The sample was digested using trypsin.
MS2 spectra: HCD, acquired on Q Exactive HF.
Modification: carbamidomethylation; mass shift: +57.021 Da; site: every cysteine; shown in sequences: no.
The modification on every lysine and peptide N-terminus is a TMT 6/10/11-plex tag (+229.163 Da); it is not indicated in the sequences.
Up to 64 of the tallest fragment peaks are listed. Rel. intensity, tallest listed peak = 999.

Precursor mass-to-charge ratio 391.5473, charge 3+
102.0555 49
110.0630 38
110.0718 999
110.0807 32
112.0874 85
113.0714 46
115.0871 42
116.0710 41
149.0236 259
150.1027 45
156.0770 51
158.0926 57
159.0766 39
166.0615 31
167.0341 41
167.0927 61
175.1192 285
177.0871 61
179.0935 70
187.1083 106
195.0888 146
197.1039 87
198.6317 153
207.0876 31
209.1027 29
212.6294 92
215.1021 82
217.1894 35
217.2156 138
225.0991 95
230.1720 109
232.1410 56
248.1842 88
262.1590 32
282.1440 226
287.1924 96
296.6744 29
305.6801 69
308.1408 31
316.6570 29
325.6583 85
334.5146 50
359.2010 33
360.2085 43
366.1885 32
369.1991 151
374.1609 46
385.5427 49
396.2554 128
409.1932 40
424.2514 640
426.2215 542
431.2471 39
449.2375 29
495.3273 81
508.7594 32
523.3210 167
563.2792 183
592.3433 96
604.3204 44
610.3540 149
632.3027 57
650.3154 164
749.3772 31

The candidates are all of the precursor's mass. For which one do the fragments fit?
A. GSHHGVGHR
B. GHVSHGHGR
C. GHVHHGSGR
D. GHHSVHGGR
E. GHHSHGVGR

Option B, GHVSHGHGR. Ion types: b and y; matched: 3 for A, 15 for B, 10 for C, 7 for D and 6 for E.

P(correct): 99%
Fragment assignments: 110.0718 [Imm-H] | 112.0874 [Imm-R-NH3] | 158.0926 [y1-NH3] | 167.0927 [internal-HG-CO] | 175.1192 [y1] | 187.1083 [internal-VS] | 195.0888 [internal-HG] | 197.1039 [internal-SH-CO] | 207.0876 [internal-SH-H2O] | 212.6294 [b2++] | 225.0991 [internal-SH] | 230.1720 [intact tag] | 232.1410 [y2] | 282.1440 [y5++] | 287.1924 [b1] | 296.6744 [b4-H2O++] | 305.6801 [b4++] | 316.6570 [y6-H2O++] | 325.6583 [y6++] | 366.1885 [y7-H2O++] | 369.1991 [y3] | 385.5427 [parent-H2O+++] | 396.2554 [a2] | 409.1932 [y4-NH3] | 424.2514 [b2] | 426.2215 [y4] | 495.3273 [a3] | 523.3210 [b3] | 563.2792 [y5] | 592.3433 [b4-H2O] | 610.3540 [b4] | 632.3027 [y6-H2O] | 650.3154 [y6] | 749.3772 [y7]